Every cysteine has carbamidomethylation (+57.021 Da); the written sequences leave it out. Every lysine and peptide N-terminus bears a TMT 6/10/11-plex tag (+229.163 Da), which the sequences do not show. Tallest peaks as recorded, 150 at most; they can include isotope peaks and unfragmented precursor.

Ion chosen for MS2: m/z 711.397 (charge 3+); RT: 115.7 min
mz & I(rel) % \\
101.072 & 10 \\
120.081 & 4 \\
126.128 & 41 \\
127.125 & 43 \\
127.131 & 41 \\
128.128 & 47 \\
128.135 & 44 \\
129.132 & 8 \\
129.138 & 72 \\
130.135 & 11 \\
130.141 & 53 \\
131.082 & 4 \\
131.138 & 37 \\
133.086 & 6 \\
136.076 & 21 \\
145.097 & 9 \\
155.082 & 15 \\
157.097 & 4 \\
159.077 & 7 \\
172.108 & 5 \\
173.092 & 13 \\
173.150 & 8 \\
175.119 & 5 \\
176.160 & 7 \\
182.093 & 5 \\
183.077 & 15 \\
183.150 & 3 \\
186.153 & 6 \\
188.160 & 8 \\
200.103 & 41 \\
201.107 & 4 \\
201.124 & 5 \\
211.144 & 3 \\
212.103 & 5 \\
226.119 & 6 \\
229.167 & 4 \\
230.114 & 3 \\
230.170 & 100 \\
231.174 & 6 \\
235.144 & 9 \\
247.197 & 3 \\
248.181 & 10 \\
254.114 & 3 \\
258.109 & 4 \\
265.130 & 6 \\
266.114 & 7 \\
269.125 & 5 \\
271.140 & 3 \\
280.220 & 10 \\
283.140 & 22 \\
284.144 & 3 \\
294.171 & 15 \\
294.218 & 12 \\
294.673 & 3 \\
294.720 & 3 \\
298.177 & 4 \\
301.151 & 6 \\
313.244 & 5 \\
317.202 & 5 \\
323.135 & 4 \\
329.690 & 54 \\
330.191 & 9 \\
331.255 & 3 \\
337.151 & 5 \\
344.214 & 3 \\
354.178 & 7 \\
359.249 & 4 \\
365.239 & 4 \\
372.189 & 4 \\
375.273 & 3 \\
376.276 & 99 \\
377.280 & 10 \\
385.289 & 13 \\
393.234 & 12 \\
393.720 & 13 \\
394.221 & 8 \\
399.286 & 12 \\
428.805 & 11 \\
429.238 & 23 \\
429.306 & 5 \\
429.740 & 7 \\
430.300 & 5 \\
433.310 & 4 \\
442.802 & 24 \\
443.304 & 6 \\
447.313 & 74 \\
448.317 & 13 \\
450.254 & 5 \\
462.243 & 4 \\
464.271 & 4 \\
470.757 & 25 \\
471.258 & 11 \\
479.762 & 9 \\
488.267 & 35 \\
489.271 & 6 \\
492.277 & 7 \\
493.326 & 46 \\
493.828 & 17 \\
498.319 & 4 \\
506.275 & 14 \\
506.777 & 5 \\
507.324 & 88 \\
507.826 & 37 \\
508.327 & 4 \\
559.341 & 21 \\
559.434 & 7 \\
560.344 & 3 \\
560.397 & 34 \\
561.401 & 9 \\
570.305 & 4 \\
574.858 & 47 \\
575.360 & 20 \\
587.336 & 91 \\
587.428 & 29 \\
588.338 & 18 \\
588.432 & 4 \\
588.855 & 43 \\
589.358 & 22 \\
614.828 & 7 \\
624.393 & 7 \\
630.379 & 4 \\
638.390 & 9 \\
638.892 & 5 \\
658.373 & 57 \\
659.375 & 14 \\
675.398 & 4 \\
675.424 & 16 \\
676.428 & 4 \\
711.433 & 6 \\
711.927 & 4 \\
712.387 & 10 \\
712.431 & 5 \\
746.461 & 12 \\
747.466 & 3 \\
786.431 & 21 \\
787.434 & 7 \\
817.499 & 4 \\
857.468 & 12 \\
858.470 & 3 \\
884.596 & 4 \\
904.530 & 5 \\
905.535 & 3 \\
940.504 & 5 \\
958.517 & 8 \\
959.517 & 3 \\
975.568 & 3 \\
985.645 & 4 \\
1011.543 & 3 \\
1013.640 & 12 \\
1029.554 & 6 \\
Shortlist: {"SGNVAQATAQASAADLAK": "confident"}
Mods: only the fixed ones
Formula: C84[13C]8H156N24[15N]2O31
Share of listed intensity explained: 53%
Protein match: Gelsolin with villin headpeace (EMIHUDRAFT_417468, R1DUQ5)
Measured neutral mass: 2131.169 Da
Ions assigned: 230.170 tag ion, 376.276 y1, 587.336 b4, 447.313 y2, 129.138 tag reporter, 658.373 b5, 130.141 tag reporter, 128.128 tag reporter, 128.135 tag reporter, 127.125 tag reporter, 127.131 tag reporter, 126.128 tag reporter, 131.138 tag reporter, 488.267 b3, 560.397 y3, 283.140 internal QAT-18, 786.431 b6, 559.341 a4, 588.338 b4 M+1, 675.424 y4, 659.375 b5 M+1, 448.317 y2 M+1, 746.461 y5, 857.468 b7, 130.135 tag reporter, 377.280 y1 M+1, 101.072 imm. Q, 561.401 y3 M+1, 129.132 tag reporter, 958.517 b8, 787.434 b6 M+1, 489.271 b3 M+1, 231.174 tag ion M+1, 301.151 internal QAT, 1029.554 b9, 904.530 y7, 317.202 b1, 212.103 internal ASA-18, 940.504 b8-18, 817.499 y6, 359.249 y1-17, 630.379 a5, 372.189 internal AQAT, 570.305 b4-17, 258.109 internal AAD, 676.428 y4 M+1, 271.140 internal GNV, 230.114 internal ASA, 284.144 internal QAT-18 M+1, 905.535 y7 M+1, 560.344 a4 M+1, 959.517 b8 M+1, 1011.543 b9-18, 975.568 y8, 747.466 y5 M+1, 858.470 b7 M+1

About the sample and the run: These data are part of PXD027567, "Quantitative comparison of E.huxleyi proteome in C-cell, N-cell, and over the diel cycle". Sample source (organism): Emiliania huxleyi. Peptides were generated by digestion with trypsin. Peptides were fragmented with HCD and the spectra were recorded on Q Exactive HF.